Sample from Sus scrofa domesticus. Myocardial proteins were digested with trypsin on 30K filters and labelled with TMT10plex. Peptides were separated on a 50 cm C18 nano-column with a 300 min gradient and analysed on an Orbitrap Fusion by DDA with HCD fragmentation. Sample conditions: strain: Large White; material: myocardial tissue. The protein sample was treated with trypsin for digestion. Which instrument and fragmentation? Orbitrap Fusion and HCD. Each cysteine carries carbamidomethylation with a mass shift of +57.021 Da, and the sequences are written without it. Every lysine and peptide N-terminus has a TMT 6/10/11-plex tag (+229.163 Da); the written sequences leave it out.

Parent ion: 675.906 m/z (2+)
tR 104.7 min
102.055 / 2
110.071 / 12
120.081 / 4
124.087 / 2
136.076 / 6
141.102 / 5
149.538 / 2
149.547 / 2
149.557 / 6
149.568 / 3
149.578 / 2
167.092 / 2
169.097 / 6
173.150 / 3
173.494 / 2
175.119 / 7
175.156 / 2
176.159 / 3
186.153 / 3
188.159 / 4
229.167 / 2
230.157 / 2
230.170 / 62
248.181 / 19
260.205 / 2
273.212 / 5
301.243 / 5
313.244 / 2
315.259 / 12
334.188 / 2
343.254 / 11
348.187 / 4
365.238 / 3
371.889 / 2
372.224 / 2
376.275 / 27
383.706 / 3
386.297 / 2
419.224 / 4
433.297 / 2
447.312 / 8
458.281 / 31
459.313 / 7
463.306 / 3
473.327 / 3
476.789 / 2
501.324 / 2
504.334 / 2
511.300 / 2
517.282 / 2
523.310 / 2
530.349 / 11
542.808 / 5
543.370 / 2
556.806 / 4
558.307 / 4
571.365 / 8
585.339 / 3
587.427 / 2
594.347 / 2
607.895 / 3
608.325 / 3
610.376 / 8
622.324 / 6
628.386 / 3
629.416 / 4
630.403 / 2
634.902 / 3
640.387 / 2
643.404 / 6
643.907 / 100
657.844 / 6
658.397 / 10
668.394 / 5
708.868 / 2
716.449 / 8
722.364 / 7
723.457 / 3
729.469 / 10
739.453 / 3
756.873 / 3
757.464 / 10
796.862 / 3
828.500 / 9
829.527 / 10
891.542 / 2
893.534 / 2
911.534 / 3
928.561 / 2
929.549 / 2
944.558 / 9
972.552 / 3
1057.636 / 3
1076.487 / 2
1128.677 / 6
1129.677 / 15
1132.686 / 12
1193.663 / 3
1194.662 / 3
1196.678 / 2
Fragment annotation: 376.275 [y1], 523.310 [y2], 594.347 [y3], 893.534 [y6], 343.254 [b1], 458.281 [b2], 571.365 [b3], 658.397 [b4], 757.464 [b5], 828.500 [b6], 459.313 [y2-CH4SO], 530.349 [y3-CH4SO], 629.416 [y4-CH4SO], 716.449 [y5-CH4SO], 944.558 [y7-CH4SO], 640.387 [b4-H2O], 739.453 [b5-H2O], 911.534 [b7-CH4SO], 315.259 [a1], 543.370 [a3], 630.403 [a4], 729.469 [a5], 643.907 [precursor-CH4SO++], 230.170 [whole tag]
Proposed peptide: IDLSVAM[+15.9949]K
ID confidence: high, 99%
Chemical formula: C54[13C]8H109N11[15N]2O17S | Theoretical neutral mass: 1349.7994 Da | Matched intensity: 53% | Bonds covered: 7 of 7 | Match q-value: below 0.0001 | Order taken from the database: none